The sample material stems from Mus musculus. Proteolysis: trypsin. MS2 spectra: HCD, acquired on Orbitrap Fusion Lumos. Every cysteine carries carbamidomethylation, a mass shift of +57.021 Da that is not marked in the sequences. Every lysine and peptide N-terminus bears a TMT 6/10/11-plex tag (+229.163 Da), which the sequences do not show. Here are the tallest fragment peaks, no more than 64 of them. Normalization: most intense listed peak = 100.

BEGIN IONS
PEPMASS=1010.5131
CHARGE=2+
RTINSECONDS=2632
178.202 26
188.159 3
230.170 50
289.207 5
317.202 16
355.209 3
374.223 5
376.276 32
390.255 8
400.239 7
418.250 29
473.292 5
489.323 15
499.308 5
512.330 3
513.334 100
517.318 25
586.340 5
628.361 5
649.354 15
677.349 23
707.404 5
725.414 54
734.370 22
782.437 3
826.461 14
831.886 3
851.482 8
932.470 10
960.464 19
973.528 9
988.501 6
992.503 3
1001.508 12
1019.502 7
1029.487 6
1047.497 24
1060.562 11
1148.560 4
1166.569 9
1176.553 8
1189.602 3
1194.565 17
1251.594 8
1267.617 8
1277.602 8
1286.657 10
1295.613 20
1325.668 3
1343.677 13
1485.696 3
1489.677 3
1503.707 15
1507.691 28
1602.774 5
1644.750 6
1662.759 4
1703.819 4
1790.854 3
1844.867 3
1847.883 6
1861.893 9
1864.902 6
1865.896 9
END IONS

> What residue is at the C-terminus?
It is lysine (K).

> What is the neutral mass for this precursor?
2019.012 Da, which is the difference m/z − 1.00728 multiplied by 2.

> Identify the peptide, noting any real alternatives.
  STVCGPESFTPDHK (confidence 0.99)

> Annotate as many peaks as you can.
230.170  intact tag
289.207  a1+
317.202  b1+
376.276  y1+
390.255  a2+
400.239  b2-H2O+
418.250  b2+
489.323  a3+
499.308  b3-H2O+
513.334  y2+
517.318  b3+
628.361  y3+
649.354  a4+
677.349  b4+
707.404  y4-H2O+
725.414  y4+
734.370  b5+
826.461  y5+
932.470  a7+
960.464  b7+
973.528  y6+
1001.508  parent-H2O++
1019.502  a8+
1029.487  b8-H2O+
1047.497  b8+
1060.562  y7+
1166.569  a9+
1176.553  b9-H2O+
1189.602  y8+
1194.565  b9+
1267.617  a10+
1277.602  b10-H2O+
1286.657  y9+
1295.613  b10+
1325.668  y10-H2O+
1343.677  y10+
1485.696  y11-H2O+
1489.677  b12-H2O+
1503.707  y11+
1507.691  b12+
1602.774  y12+
1644.750  b13+
1703.819  y13+

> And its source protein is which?
Sarcosine dehydrogenase, mitochondrial (Sardh, Q99LB7), residues 379 to 392.